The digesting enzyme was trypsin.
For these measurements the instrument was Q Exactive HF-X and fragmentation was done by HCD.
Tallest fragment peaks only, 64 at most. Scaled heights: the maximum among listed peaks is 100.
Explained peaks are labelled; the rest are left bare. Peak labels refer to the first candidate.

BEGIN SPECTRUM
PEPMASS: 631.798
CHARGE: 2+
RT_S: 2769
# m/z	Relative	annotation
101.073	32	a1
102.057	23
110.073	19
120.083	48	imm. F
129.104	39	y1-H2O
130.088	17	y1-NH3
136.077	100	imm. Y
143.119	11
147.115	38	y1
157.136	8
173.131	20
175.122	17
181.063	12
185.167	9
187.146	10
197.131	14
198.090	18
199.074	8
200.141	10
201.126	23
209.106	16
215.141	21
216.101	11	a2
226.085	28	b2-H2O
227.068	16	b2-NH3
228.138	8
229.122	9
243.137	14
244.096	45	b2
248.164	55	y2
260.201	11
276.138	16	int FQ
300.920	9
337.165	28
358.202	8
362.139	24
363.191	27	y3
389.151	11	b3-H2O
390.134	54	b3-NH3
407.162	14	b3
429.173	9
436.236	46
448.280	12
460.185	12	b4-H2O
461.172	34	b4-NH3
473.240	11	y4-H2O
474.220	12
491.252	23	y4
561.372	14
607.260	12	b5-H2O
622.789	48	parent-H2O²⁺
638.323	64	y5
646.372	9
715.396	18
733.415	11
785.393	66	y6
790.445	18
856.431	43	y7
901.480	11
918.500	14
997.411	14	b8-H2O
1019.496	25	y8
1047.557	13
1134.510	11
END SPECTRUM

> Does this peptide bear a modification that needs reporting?
No modifications to list.

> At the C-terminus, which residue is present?
K, lysine.

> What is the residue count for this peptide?
Residues: 10.

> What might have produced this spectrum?
QDYAFFQDTK
Chance of being right: 0.99
Probable second peptide in the scan: AHQVPLSLEQNDLSTLK, charge 3, m/z 631.68; its peaks: b2 209.106, y2 260.201, b3 337.165, b4 436.236, y4 448.280, y5 561.372, b6 646.372, y7 790.445, y8 918.500